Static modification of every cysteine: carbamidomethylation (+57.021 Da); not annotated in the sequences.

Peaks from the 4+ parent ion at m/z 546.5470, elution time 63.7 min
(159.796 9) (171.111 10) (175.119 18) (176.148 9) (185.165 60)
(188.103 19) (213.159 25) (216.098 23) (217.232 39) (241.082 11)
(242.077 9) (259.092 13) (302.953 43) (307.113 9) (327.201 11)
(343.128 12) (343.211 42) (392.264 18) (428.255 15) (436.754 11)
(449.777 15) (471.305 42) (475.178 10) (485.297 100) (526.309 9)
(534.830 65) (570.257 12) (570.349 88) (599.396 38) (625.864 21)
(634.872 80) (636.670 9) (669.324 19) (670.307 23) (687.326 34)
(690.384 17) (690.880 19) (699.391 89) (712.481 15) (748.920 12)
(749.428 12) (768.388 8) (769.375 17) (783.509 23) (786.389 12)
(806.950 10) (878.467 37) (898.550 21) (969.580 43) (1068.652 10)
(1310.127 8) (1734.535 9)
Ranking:
#1 VLNTGSDVEEAVADALKKPAR 0.99
Mass error: -0.2 ppm
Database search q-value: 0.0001
Organism: Homo sapiens
Residues whose order the peaks leave open: V1-L2, G5-D7, P19-A20
Fragment assignments: 175.12 = y1 | 343.21 = y3 | 471.31 = y4 | 599.40 = y5 | 712.48 = y6 | 783.51 = y7 | 392.26 = y7 2+ | 898.55 = y8 | 449.78 = y8 2+ | 969.58 = y9 | 485.30 = y9 2+ | 1068.65 = y10 | 534.83 = y10 2+ | 570.35 = y11 2+ | 634.87 = y12 2+ | 699.39 = y13 2+ | 748.92 = y14 2+ | 878.47 = y17 2+ | 213.16 = b2 | 327.20 = b3 | 428.26 = b4 | 687.33 = b7 | 786.39 = b8 | 526.31 = y10-NH3 2+ | 625.86 = y12-H2O 2+ | 690.38 = y13-H2O 2+ | 690.88 = y13-NH3 2+ | 669.32 = b7-H2O | 670.31 = b7-NH3 | 768.39 = b8-H2O | 769.38 = b8-NH3 | 185.17 = a2 | 171.11 = AV internal | 188.10 = NT-CO internal | 216.10 = NT internal | 241.08 = EE-H2O internal | 259.09 = EE internal | 749.43 = y14 2+ 13C

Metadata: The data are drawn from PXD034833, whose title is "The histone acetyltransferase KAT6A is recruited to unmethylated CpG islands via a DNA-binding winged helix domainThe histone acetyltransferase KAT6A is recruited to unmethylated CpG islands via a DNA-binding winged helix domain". The sample material stems from Homo sapiens. Sample details: strain: HEK293; material: cells; extract: FLAG immunoprecipitation. The protein sample was treated with trypsin for digestion. MS/MS on Q Exactive HF, fragmentation by HCD.